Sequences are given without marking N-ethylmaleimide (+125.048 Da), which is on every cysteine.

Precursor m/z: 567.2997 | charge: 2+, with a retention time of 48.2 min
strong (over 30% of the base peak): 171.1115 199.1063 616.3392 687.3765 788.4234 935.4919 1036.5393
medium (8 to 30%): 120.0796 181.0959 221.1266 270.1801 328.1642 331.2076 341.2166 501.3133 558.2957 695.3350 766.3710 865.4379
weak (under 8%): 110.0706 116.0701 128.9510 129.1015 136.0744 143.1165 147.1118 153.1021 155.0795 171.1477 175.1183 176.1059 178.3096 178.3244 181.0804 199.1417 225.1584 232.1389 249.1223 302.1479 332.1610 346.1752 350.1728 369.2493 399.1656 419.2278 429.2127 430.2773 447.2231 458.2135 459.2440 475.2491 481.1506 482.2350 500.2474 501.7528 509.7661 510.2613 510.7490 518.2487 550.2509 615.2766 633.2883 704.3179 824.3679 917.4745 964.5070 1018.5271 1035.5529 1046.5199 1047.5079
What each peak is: 120.0796 = imm F, 171.1115 = a2, 171.1477 = VV-CO internal, 175.1183 = y1, 181.0959 = b2-H2O, 199.1063 = b2, 199.1417 = VV internal, 221.1266 = TF-CO internal, 232.1389 = y2, 249.1223 = TF internal, 270.1801 = AVV internal, 328.1642 = b3-H2O, 331.2076 = y3, 332.1610 = TFT-H2O internal, 346.1752 = b3, 350.1728 = TFT internal, 419.2278 = a4, 429.2127 = b4-H2O, 430.2773 = y4, 447.2231 = b4, 459.2440 = y9-H2O(2+), 500.2474 = b5-H2O, 501.3133 = y5, 509.7661 = y10-H2O(2+), 510.2613 = y10-NH3(2+), 558.2957 = p-H2O(2+), 615.2766 = b6-H2O, 616.3392 = y6, 633.2883 = b6, 687.3765 = y7, 704.3179 = b7, 788.4234 = y8, 917.4745 = y9-H2O, 935.4919 = y9, 1018.5271 = y10-H2O, 1036.5393 = y10
Interpretation: PTFTADAVVGR [very strong]
PTMs: none; Elemental formula: C50H80N14O16; Calculated monoisotopic mass: 1132.5877 Da; Precursor mass error: -2.5 ppm; Bond coverage: 10 of 10

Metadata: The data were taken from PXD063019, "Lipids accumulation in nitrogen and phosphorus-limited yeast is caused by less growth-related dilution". Species listed for the study: Yarrowia lipolytica and Rhodotorula toruloides. Recorded for this sample: strain: IFO0880; material: cells; method: label-free data-dependent acquisition, Orbitrap Fusion Lumos. Digestion enzyme: trypsin. These are HCD spectra.